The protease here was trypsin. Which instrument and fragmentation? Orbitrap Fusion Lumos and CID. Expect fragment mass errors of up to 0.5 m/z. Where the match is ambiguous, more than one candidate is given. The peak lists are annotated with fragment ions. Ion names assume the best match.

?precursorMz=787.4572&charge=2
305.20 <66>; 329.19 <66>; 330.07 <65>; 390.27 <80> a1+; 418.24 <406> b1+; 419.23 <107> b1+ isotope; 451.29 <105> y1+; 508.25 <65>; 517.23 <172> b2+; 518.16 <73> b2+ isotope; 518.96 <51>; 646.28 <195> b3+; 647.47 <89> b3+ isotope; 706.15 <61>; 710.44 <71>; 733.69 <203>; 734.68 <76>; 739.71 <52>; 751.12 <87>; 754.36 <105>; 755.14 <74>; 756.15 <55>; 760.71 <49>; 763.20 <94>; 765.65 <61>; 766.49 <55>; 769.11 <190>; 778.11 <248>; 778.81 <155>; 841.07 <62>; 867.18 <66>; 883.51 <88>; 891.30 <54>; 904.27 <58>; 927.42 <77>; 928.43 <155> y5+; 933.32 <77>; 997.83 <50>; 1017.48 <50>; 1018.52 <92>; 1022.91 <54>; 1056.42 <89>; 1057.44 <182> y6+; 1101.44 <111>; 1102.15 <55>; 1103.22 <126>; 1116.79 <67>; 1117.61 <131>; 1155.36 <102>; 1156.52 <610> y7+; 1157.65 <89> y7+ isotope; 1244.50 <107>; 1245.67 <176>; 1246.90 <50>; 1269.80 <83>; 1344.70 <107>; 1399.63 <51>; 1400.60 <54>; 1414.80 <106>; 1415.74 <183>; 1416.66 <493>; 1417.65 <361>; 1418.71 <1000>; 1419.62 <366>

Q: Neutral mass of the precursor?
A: It is 1572.900 Da, since (m/z − 1.00728) × 2 gives that value.

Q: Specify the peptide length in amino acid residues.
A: Residue count: 8.

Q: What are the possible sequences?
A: [+304.2071]-IVESDQFK[+304.2071]
Estimated confidence: high, 90%
Other candidates: nothing close

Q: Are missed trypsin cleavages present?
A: The peptide contains none.

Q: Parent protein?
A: Heat shock transcription factor, Y-linked (HSFY1, Q96LI6), residues 87 to 94.

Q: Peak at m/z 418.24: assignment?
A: The ion at m/z 418.24 is b1+, corresponding to the first residue (I), charge 1+.

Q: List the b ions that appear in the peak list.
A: b1, b2 and b3.